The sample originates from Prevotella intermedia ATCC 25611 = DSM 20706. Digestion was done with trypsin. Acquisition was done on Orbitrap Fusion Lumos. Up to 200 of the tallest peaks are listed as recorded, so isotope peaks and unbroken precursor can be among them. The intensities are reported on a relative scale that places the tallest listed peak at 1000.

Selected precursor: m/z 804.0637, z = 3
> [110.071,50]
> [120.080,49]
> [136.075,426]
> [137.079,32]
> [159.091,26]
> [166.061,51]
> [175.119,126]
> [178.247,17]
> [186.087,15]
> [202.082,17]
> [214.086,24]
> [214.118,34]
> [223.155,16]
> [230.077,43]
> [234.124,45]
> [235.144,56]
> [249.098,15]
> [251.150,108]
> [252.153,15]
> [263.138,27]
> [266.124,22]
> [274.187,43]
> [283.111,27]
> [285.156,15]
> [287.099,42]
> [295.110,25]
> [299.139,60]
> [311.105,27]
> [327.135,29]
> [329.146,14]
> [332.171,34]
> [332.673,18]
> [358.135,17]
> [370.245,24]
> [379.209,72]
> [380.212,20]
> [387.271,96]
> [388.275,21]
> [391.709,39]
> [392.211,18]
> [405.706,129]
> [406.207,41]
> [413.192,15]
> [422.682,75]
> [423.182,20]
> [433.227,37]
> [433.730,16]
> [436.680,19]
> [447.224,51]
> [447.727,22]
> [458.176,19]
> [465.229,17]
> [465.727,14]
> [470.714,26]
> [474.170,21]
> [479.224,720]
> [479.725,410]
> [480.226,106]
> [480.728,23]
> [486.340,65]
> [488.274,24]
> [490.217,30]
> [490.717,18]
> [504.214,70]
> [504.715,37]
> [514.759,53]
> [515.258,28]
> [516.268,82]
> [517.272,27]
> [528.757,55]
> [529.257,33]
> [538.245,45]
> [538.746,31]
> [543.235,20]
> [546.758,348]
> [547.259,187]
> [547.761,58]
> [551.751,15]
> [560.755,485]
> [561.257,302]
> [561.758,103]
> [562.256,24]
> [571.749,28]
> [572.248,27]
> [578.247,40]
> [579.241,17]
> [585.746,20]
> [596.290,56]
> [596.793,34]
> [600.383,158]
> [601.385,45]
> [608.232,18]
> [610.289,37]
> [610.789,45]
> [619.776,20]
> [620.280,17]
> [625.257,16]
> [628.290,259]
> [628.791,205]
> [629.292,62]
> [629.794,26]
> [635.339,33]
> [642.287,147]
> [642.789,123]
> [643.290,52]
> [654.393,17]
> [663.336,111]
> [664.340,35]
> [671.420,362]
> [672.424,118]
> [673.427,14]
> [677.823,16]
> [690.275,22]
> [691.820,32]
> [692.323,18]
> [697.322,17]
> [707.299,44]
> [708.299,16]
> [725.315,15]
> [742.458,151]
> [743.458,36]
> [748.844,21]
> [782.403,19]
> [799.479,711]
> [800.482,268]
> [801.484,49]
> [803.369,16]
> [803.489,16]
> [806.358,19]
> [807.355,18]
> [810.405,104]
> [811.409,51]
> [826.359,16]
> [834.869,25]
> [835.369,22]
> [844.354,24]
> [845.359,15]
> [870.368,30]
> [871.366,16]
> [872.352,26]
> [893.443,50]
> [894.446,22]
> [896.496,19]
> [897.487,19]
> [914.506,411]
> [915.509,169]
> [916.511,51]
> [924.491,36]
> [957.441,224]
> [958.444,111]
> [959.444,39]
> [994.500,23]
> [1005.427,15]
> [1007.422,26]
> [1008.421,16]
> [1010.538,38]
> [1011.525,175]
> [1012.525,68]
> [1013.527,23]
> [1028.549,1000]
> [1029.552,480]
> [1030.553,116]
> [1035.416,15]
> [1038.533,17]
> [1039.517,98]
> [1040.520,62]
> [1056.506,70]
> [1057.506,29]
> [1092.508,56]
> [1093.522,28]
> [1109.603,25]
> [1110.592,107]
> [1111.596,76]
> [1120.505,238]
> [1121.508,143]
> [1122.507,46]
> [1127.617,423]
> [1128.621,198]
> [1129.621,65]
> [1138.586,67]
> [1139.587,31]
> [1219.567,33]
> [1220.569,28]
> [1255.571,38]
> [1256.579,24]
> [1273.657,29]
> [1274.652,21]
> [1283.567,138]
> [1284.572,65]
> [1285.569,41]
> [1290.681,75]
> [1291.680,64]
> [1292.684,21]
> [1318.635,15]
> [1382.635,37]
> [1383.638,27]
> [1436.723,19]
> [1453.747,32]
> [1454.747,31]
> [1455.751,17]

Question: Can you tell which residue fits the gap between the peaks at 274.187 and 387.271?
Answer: A residue mass of 113.084, that of leucine or isoleucine (L/I), matches the observed gap of 113.084.

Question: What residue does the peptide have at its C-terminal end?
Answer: Arginine (R).

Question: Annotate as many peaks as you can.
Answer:
| m/z | ion |
|---|---|
| 110.071 | immonium H |
| 120.080 | immonium F |
| 136.075 | immonium Y |
| 137.079 | immonium Y iso1 |
| 175.119 | y1 |
| 186.087 | int(AN) |
| 202.082 | int(ND-28) |
| 214.118 | int(VN) |
| 223.155 | a2 |
| 230.077 | int(ND) |
| 235.144 | int(YV-28) |
| 251.150 | b2 |
| 252.153 | b2 iso1 |
| 263.138 | int(YV) |
| 266.124 | int(HQ) |
| 274.187 | y2 |
| 283.111 | int(M(+15.99)Y-28) |
| 285.156 | int(ANV) |
| 287.099 | int(NDG) |
| 295.110 | int(FM(+15.99)) |
| 299.139 | int(YY-28) |
| 311.105 | int(M(+15.99)Y) |
| 327.135 | int(YY) |
| 329.146 | int(VND) |
| 332.171 | b5(2+) |
| 332.673 | b5(2+) iso1 |
| 358.135 | int(NDGA) |
| 370.245 | y3-17 |
| 379.209 | b3 |
| 380.212 | b3 iso1 |
| 387.271 | y3 |
| 388.275 | y3 iso1 |
| 405.706 | b6(2+) |
| 406.207 | b6(2+) iso1 |
| 413.192 | int(QHF) |
| 458.176 | int(FM(+15.99)Y) |
| 470.714 | b7-17(2+) |
| 474.170 | int(M(+15.99)YY) |
| 479.224 | b7(2+) |
| 479.725 | b7(2+) iso1 |
| 480.226 | b7(2+) iso2 |
| 480.728 | b7(2+) iso3 |
| 486.340 | y4 |
| 488.274 | a4 |
| 516.268 | b4 |
| 517.272 | b4 iso1 |
| 551.751 | b8-18(2+) |
| 560.755 | b8(2+) |
| 561.257 | b8(2+) iso1 |
| 561.758 | b8(2+) iso2 |
| 562.256 | b8(2+) iso3 |
| 579.241 | int(HFFM(+15.99)) |
| 600.383 | y5 |
| 601.385 | y5 iso1 |
| 635.339 | a5 |
| 642.287 | b9(2+) |
| 642.789 | b9(2+) iso1 |
| 643.290 | b9(2+) iso2 |
| 654.393 | y6-17 |
| 663.336 | b5 |
| 664.340 | b5 iso1 |
| 671.420 | y6 |
| 672.424 | y6 iso1 |
| 673.427 | y6 iso2 |
| 691.820 | b10(2+) |
| 692.323 | b10(2+) iso1 |
| 742.458 | y7 |
| 743.458 | y7 iso1 |
| 748.844 | b11(2+) |
| 799.479 | y8 |
| 800.482 | y8 iso1 |
| 801.484 | y8 iso2 |
| 806.358 | b12(2+) |
| 810.405 | b6 |
| 811.409 | b6 iso1 |
| 826.359 | b13-17(2+) |
| 834.869 | b13(2+) |
| 835.369 | b13(2+) iso1 |
| 893.443 | b7-64 |
| 894.446 | b7-64 iso1 |
| 896.496 | y9-18 |
| 897.487 | y9-17 |
| 914.506 | y9 |
| 915.509 | y9 iso1 |
| 916.511 | y9 iso2 |
| 957.441 | b7 |
| 958.444 | b7 iso1 |
| 959.444 | b7 iso2 |
| 1010.538 | y10-18 |
| 1011.525 | y10-17 |
| 1012.525 | y10-17 iso1 |
| 1013.527 | y10-17 iso2 |
| 1028.549 | y10 |
| 1029.552 | y10 iso1 |
| 1030.553 | y10 iso2 |
| 1056.506 | b8-64 |
| 1057.506 | b8-64 iso1 |
| 1092.508 | a8 |
| 1109.603 | y11-18 |
| 1110.592 | y11-17 |
| 1111.596 | y11-17 iso1 |
| 1120.505 | b8 |
| 1121.508 | b8 iso1 |
| 1122.507 | b8 iso2 |
| 1127.617 | y11 |
| 1128.621 | y11 iso1 |
| 1129.621 | y11 iso2 |
| 1219.567 | b9-64 |
| 1220.569 | b9-64 iso1 |
| 1255.571 | a9 |
| 1256.579 | a9 iso1 |
| 1273.657 | y12-17 |
| 1274.652 | y12-17 iso1 |
| 1283.567 | b9 |
| 1284.572 | b9 iso1 |
| 1285.569 | b9 iso2 |
| 1290.681 | y12 |
| 1291.680 | y12 iso1 |
| 1292.684 | y12 iso2 |
| 1318.635 | b10-64 |
| 1382.635 | b10 |
| 1383.638 | b10 iso1 |
| 1436.723 | y13-17 |
| 1453.747 | y13 |
| 1454.747 | y13 iso1 |
| 1455.751 | y13 iso2 |

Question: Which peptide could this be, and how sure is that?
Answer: IHQHFFM(+15.99)YYVNDGAANVLVR 0.99

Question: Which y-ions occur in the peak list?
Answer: y1, y2, y3, y4, y5, y6, y7, y8, y9, y10, y11, y12 and y13.

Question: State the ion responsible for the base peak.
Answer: m/z 1028.549: y10, the last 10 residues (NDGAANVLVR), charge 1+.

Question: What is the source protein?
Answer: Lipoprotein (D2S45_12470, A0A3R8G458), residues 135 to 154.

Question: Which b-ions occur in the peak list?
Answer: b2, b3, b4, b5, b6, b7, b8, b9, b10, b11, b12 and b13.